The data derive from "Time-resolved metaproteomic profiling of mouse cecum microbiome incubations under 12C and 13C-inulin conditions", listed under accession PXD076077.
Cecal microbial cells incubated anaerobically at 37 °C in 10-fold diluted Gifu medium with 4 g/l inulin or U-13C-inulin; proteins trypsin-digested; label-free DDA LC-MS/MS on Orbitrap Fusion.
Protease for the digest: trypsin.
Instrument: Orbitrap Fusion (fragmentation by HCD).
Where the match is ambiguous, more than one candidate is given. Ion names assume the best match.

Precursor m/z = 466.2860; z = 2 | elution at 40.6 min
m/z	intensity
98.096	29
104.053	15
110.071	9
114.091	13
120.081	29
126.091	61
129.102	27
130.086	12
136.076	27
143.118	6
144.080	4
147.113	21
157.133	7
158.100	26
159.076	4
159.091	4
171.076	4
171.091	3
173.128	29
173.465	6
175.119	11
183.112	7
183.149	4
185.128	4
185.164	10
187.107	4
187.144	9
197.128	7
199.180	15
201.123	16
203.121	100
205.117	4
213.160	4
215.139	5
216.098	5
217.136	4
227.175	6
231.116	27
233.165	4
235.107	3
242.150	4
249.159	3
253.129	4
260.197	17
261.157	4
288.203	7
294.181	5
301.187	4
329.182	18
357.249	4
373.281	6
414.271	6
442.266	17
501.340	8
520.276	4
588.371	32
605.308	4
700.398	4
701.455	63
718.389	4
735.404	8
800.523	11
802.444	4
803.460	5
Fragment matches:
147.113	y1+
260.197	y2+
373.281	y3+
501.340	y5+
588.371	y6+
701.455	y7+
800.523	y8+
231.116	b2+
129.102	y1-H2O+
130.086	y1-NH3+
203.121	a2+
216.098	int SGA
242.150	int GAI
329.182	int ISGA
104.053	Imm-M
Proposed sequence: MVISGAILK [0.50]; alternatively MVISGALLK [0.50]
The sequence fits with Ile and with Leu.
Observed mass: 930.557 Da